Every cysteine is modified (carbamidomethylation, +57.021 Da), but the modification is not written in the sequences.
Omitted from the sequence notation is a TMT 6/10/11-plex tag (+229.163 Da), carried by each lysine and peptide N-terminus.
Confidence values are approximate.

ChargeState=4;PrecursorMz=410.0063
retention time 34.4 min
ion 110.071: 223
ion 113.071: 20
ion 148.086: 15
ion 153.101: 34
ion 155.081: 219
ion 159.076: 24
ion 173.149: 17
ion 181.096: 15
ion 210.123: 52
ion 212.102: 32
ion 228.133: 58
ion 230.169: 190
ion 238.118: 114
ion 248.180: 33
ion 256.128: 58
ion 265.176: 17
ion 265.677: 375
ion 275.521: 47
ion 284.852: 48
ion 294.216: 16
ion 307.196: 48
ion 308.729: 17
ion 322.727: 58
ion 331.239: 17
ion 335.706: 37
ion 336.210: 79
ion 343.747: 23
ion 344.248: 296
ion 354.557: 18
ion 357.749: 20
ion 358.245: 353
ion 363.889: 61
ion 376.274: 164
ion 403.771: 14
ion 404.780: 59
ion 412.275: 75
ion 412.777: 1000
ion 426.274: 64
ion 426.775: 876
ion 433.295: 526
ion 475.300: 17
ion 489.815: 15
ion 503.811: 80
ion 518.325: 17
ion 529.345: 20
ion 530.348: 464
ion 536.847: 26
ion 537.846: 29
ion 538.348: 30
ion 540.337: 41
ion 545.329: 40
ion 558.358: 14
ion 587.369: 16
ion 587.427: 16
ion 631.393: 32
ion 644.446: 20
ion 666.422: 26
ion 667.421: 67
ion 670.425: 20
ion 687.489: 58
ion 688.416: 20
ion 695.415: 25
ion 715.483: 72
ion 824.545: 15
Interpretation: KGAHPGTPGK
How sure: 0.99
Could also be: n/a
PTMs: only the fixed ones
Elemental formula: C65[13C]12H128N17[15N]3O18
Calculated monoisotopic mass: 1636.0029 Da
Precursor error: -4.2 ppm
Intensity explained: 64%
From protein: Treacle protein (Tcof1, O08784)
Location: 797-806
Fragment ions: y1 (376.274) | y2 (433.295) | y3 (530.348) | y3(2+) (265.677) | y4 (631.393) | y5 (688.416) | b1 (587.427) | b1(2+) (294.216) | b2 (644.446) | b2(2+) (322.727) | b3 (715.483) | b3(2+) (358.245) | b4(2+) (426.775) | b4(3+) (284.852) | b5(2+) (475.300) | b6(2+) (503.811) | b6(3+) (336.210) | y4-H2O(2+) (307.196) | y5-H2O(2+) (335.706) | b7-H2O(2+) (545.329) | a3 (687.489) | int PG (155.081) | int GT (159.076) | int PGT-H2O (238.118) | int PGT (256.128) | immonium H (110.071) | cleaved tag (230.169)

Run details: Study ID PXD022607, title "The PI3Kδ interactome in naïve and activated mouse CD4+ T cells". Organism of origin: Mus musculus. The sample: material: CD4+ T cell blasts; extract: streptavidin affinity purification; mixed: p110δ-AviTag vs control pull-down, unstimulated vs TCR-stimulated. Proteolysis: trypsin. The spectra come from Q Exactive Plus, and fragmentation was by HCD.